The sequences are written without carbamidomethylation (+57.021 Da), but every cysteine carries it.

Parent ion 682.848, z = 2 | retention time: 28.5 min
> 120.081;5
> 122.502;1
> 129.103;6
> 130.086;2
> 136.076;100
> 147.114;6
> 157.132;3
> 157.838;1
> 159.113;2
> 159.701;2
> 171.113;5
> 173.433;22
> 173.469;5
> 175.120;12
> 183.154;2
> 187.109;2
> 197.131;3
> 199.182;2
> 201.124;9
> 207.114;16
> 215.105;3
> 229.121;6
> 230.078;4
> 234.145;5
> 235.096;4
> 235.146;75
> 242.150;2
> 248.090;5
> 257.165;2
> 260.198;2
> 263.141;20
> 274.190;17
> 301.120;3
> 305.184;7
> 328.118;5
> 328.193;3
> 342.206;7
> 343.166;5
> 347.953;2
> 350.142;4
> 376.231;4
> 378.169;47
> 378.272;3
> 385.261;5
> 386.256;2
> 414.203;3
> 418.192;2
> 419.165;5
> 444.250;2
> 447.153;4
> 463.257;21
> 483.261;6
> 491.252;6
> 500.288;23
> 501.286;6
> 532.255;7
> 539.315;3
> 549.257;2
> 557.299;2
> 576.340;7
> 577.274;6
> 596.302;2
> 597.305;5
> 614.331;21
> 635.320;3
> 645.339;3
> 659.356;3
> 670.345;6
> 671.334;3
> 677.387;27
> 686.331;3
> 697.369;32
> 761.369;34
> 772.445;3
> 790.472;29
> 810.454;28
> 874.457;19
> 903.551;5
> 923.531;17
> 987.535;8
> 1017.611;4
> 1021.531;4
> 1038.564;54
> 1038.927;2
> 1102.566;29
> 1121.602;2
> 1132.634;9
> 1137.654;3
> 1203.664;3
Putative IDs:
1. YVDLIM[+15.9949]NPEVR, 99%
Bonds covered: 8 of 10 | Organism: Fusobacterium nucleatum
Fragment assignments:
m/z 136.08: imm(Y)
m/z 235.15: a2
m/z 1038.56: y9-CH4SO
m/z 378.17: b3
m/z 761.37: y6
m/z 697.37: y6-CH4SO
m/z 1102.57: y9
m/z 810.45: y7-CH4SO
m/z 500.29: y4
m/z 463.26: a4
m/z 614.33: y5
m/z 263.14: b2
m/z 874.46: y7
m/z 274.19: y2
m/z 175.12: y1
m/z 201.12: internal-DL-CO
m/z 987.54: y8
m/z 342.21: internal-DLI
m/z 491.25: b4
m/z 483.26: y4-NH3
m/z 229.12: internal-DL
m/z 597.31: y5-NH3
m/z 215.11: internal-VD
m/z 187.11: internal-VD-CO
m/z 257.17: y2-NH3

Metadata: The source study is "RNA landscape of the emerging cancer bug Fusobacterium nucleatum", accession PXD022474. In terms of species, the sample is from Fusobacterium nucleatum subsp. nucleatum ATCC 23726. Recorded for this sample: strain: ATCC 23726. Digestion: trypsin. MS/MS on Orbitrap Fusion, fragmentation by HCD.